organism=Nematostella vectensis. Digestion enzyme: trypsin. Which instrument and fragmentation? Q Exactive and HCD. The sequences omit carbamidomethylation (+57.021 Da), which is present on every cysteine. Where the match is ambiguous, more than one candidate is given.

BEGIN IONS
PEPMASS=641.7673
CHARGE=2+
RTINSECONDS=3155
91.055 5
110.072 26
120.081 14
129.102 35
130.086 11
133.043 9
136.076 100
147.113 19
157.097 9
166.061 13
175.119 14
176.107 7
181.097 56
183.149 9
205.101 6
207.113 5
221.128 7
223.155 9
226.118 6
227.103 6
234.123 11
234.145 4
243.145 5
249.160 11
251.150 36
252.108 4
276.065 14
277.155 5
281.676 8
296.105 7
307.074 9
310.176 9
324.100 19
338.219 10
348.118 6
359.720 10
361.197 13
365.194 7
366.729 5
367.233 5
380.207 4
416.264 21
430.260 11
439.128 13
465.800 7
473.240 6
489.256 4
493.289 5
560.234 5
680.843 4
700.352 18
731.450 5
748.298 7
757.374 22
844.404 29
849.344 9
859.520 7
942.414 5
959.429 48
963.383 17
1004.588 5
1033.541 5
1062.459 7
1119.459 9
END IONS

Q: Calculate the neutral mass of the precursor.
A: Using (m/z − 1.00728) × 2, the mass is 1281.520 Da.

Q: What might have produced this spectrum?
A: YCDSGPNQWR
Chance of being right: 99%

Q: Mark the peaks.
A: 133.043 imm. C(cam), 136.076 imm. Y, 175.119 y1, 296.105 a2, 324.100 b2, 361.197 y2, 439.128 b3, 489.256 y3, 560.234 y9^2+, 700.352 y5, 757.374 y6, 844.404 y7, 959.429 y8, 1119.459 y9

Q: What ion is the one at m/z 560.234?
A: mz=560.234; ion=y9^2+; description=the last 9 residues (CDSGPNQWR), charge 2+

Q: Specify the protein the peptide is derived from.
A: C2 domain-containing protein (NEMVEDRAFT_v1g98802, A7RZG6), residues 1466 to 1475.

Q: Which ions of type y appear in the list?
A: y1, y2, y3, y5, y6, y7, y8 and y9.

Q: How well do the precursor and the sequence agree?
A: The calculated value is m/z 641.7671, and the resulting error is +0.3 ppm.